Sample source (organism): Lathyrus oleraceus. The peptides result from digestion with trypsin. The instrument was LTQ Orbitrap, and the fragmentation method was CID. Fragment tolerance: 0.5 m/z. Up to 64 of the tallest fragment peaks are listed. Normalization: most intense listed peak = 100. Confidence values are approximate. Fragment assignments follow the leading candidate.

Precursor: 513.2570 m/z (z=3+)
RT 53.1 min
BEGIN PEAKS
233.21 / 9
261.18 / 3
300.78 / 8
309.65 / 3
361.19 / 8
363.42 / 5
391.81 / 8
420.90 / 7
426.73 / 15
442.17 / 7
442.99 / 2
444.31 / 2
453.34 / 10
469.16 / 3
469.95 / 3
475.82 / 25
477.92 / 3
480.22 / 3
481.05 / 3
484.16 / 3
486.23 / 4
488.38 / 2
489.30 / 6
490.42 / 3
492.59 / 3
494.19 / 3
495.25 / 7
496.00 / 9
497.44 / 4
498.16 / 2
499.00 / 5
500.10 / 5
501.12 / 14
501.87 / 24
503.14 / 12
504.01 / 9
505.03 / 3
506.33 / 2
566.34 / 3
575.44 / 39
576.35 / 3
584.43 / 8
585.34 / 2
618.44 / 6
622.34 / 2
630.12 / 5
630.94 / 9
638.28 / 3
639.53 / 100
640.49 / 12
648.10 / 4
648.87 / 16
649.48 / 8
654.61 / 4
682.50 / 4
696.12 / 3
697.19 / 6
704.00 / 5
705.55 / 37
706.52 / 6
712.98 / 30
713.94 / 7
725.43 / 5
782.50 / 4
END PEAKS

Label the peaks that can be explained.
y11++ at 639.53, y10++ at 575.44, y12++ at 712.98, y12+++ at 475.82, y11+++ at 426.73, y8++ at 453.34, a2 at 233.21, y3 at 361.19, y4 at 489.30, b2 at 261.18

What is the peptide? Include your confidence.
IFKDEASEEKGER (confident, 99%)

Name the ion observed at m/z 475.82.
The peak at m/z 475.82 comes from y12+++, that is, the last 12 residues (FKDEASEEKGER), charge 3+.

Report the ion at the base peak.
The annotation at m/z 639.53 is y11++, which stands for the last 11 residues (KDEASEEKGER), charge 2+.

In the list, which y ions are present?
y3, y4, y8, y10, y11 and y12.

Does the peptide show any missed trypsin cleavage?
The sequence shows 2: after K3 and K10.